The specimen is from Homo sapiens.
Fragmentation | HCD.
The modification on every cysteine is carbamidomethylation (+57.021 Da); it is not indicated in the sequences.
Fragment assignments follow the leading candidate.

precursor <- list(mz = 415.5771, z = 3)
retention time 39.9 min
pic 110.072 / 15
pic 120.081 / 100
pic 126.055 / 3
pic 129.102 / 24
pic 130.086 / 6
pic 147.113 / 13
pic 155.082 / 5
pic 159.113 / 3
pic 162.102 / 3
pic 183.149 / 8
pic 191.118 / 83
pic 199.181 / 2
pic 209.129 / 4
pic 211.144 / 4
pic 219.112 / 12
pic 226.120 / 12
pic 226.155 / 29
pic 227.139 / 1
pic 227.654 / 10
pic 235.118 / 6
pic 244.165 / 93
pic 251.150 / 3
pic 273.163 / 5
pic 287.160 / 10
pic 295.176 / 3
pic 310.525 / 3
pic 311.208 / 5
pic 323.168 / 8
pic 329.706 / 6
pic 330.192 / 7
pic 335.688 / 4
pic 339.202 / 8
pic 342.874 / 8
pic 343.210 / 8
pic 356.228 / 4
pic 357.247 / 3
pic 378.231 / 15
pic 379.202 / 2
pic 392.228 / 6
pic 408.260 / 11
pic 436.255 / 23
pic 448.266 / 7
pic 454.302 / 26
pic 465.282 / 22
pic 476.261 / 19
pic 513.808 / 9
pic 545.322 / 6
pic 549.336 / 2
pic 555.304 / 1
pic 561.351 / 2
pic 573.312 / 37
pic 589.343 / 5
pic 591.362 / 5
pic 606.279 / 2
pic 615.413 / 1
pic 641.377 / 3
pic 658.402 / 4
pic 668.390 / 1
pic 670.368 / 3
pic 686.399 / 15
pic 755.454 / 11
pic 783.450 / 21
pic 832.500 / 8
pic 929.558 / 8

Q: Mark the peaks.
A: 110.072 [Imm-H], 120.081 [Imm-F], 129.102 [y1-H2O+], 130.086 [y1-NH3+], 147.113 [y1+], 155.082 [internal-PG], 183.149 [internal-PL-CO], 191.118 [a2+], 211.144 [internal-PL], 219.112 [b2+], 226.120 [internal-PGA], 226.155 [y2-H2O+], 227.139 [y2-NH3+], 227.654 [y4++], 235.118 [internal-HP], 244.165 [y2+], 251.150 [internal-LH], 310.525 [y9+++], 339.202 [internal-PGAL], 342.874 [y10+++], 343.210 [y10+++ M+1], 357.247 [y3+], 436.255 [internal-PPGAL], 454.302 [y4+], 465.282 [y9++], 476.261 [internal-PGALH], 513.808 [y10++], 573.312 [internal-PPGALH], 591.362 [y5+], 832.500 [y8+], 929.558 [y9+]

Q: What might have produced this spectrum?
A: AFPPGALHPLPK
Match confidence: 0.99